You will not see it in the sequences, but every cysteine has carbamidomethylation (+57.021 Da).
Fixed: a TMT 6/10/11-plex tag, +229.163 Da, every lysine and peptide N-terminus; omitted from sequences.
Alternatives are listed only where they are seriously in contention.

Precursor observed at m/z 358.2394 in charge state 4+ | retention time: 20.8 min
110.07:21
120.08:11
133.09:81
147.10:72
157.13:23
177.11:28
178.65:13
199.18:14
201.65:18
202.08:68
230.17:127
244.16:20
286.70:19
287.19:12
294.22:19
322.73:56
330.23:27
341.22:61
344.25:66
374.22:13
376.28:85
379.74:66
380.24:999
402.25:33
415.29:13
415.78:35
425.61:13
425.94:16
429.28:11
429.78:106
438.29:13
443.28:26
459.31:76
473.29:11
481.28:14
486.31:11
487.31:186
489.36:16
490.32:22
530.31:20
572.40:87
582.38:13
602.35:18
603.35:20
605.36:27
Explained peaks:
y1	376.28
y2	459.31
y3	572.40
y3 2+	286.70
b1 2+	294.22
b2 2+	322.73
b3 2+	380.24
b4 2+	429.78
b5 2+	486.31
whole tag	230.17
First choice: KGDVIT[Dehydrated]K
Confidence: 90%
Competing matches: n/a
Mods: dehydration on T6; Monoisotopic mass: 1428.9273 Da; Mass error: +0.8 ppm; Bond coverage: 6 of 6; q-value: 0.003; Measured neutral mass: 1428.928 Da; Order not fixed by the main ion series: none

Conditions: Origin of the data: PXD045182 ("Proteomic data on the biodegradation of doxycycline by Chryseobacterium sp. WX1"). Sample: Chryseobacterium sp. P567. Sample conditions: strain: WX1; material: cells; time: 24 h; medium: doxycycline degradation medium. Proteolysis was carried out with trypsin. Fragmentation was carried out by HCD, with Orbitrap Exploris 480 as the instrument.